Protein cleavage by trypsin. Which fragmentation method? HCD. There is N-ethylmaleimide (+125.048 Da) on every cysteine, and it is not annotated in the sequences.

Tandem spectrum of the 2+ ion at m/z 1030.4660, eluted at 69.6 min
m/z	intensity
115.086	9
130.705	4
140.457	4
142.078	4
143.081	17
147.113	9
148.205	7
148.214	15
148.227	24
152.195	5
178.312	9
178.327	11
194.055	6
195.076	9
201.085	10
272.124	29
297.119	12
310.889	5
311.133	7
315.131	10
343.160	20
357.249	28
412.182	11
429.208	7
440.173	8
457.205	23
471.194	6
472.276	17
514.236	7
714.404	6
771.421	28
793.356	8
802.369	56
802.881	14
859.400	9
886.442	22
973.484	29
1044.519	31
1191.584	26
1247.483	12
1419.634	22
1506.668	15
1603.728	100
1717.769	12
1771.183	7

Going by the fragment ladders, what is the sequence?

Precursor (2+) at m/z 1030.4660: neutral mass 2058.917 Da.

Starting from water plus a proton (19.018), the y series reads from the C-terminus:
y1 147.113: +128.095 = K
y3 357.249: +210.136 = maybe L/I + P; order not shown
y4 472.276: +115.027 = D
y6 714.404: +242.128 = maybe E + L/I, or K + N; order not shown
y7 771.421: +57.017 = G
y8 886.442: +115.021 = possibly D
y9 973.484: +87.042 = S
y10 1044.519: +71.035 = A
y11 1191.584: +147.065 = F
y12 1419.634: +228.050 = C(+125.05)
y13 1506.668: +87.034 = S
y14 1603.728: +97.060 = P
y15 1717.769: +114.041 = N
Between the last y ion and the whole peptide (MH+): 342.16 = residues not identified by this step

The b-ion series, read from the N-terminus, with a start of 1.007 (one proton):
b2 143.081: +142.074 = possibly A + A
b3 272.124: +129.043 = E
b4 343.160: +71.036 = A
b5 457.205: +114.045 = N

These steps get as far as <gap 142.074>EANPSCFAS<gap 115.021>G<gap 242.128>D<gap 210.136>K, leaving the gaps open.

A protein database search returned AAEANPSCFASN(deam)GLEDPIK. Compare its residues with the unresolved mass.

Gap 142.074 -> AA (142.074)
Gap 115.021 -> N(deam) (115.027)
Gap 242.128 -> LE (242.127)
Gap 210.136 -> PI (210.137)
Peptide mass: 2058.920 Da (calculated).

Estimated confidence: 0.99
Matched peaks: {"a(2)": 115.086, "b(2)": 143.081, "y(1)": 147.113, "internal AE": 201.085, "b(3)": 272.124, "internal EAN-H2O": 297.119, "internal EAN": 315.131, "b(4)": 343.160, "y(3)": 357.249, "internal EANP": 412.182, "a(5)": 429.208, "b(5)-NH3": 440.173, "b(5)": 457.205, "y(4)": 472.276, "y(6)": 714.404, "y(7)": 771.421, "y(14)-H2O^2": 793.356, "y(14)^2": 802.369, "y(15)^2": 859.400, "y(8)": 886.442, "y(9)": 973.484, "y(10)": 1044.519, "y(11)": 1191.584, "y(12)": 1419.634, "y(13)": 1506.668, "y(14)": 1603.728, "y(15)": 1717.769}